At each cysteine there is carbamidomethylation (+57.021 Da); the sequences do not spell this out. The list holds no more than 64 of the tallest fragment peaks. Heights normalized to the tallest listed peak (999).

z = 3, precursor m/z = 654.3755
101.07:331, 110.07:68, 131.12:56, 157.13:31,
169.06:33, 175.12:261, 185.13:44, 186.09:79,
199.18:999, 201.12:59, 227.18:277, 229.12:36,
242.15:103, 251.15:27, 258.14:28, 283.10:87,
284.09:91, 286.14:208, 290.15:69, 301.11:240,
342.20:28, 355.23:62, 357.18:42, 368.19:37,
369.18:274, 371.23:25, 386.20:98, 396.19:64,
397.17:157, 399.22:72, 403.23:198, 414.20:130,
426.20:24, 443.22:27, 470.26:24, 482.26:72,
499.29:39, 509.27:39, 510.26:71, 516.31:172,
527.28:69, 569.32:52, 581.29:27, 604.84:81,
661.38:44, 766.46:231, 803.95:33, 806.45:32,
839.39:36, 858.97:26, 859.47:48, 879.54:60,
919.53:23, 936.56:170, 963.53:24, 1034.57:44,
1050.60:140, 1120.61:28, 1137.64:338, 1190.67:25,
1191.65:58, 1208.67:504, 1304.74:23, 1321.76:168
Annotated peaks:
y1: 175.12
y2: 290.15
y3: 403.23
y4: 516.31
y6: 766.46
y7: 879.54
y8: 936.56
y9: 1050.60
y10: 1137.64
y10++: 569.32
y11: 1208.67
y11++: 604.84
y12: 1321.76
y12++: 661.38
y15++: 803.95
b2: 227.18
b3: 355.23
b5: 527.28
y3-NH3: 386.20
y4-NH3: 499.29
y8-NH3: 919.53
y10-NH3: 1120.61
y11-H2O: 1190.67
y11-NH3: 1191.65
y16-H2O++: 858.97
y16-NH3++: 859.47
b5-H2O: 509.27
b5-NH3: 510.26
a2: 199.18
internal IA-CO: 157.13
internal IA: 185.13
internal QG: 186.09
internal DI-CO: 201.12
internal DI: 229.12
internal IQ: 242.15
internal LH: 251.15
internal GDI: 286.14
internal QGD: 301.11
internal DII: 342.20
internal GDII: 399.22
internal IQGD: 414.20
imm(Q): 101.07
imm(H): 110.07
Proposed sequence: IIQGDIIASNGLLHILDR (confidence 0.99)
Mods: none | Chemical formula: C87H149N25O26 | Monoisotopic mass: 1960.1106 Da | Matched intensity: 83% | Backbone bonds with an ion: 14 of 17 | Taxon: Homo sapiens | Observed mass: 1960.105 Da

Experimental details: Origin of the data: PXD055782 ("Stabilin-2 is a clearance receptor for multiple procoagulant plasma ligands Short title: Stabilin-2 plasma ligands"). Organism: Homo sapiens. Recorded for this sample: material: cultured cells incubated with human plasma; treatment: human plasma and biotin (TurboID proximity labeling); extract: streptavidin pull-down of biotinylated proteins. Enzyme: trypsin. MS/MS on Q Exactive, fragmentation by HCD.